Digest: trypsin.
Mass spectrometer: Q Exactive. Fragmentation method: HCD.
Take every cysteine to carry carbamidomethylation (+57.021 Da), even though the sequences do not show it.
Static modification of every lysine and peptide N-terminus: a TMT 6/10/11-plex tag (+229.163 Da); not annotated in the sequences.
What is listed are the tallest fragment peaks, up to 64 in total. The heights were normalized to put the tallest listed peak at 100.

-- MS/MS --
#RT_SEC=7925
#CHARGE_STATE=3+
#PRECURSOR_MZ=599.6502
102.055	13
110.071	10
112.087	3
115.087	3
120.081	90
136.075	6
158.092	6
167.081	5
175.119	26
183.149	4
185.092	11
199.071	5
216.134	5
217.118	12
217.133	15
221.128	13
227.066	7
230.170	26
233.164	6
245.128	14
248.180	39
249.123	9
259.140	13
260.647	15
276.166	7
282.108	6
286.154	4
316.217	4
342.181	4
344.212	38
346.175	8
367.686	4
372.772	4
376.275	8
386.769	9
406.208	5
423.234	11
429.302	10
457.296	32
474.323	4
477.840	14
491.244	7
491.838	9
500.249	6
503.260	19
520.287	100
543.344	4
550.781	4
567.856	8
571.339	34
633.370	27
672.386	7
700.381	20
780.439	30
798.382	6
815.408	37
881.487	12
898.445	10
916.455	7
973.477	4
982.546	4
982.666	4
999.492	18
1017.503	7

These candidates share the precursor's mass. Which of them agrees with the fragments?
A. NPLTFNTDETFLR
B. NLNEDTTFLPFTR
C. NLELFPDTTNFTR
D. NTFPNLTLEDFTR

Answer: B

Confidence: 99%
Marked peaks:
mz,ion
520.29,y4
120.08,F immonium
344.21,b1
815.41,b5
571.34,b3
457.30,b2
780.44,y6
633.37,y5
175.12,y1
230.17,whole tag
700.38,b4
503.26,y4-NH3
999.49,b7-H2O
260.65,y4²⁺
217.13,int(PF-CO)
245.13,int(PF)
102.06,E immonium
221.13,int(TF-CO)
259.14,y2-NH3
881.49,y7
423.23,y3
898.45,b6-H2O
429.30,a2
249.12,int(TF)
346.18,int(PFT)
276.17,y2
1017.50,b7
916.46,b6
672.39,a4
158.09,y1-NH3
798.38,b5-NH3
406.21,y3-NH3
316.22,a1
543.34,a3
112.09,R-NH3 immonium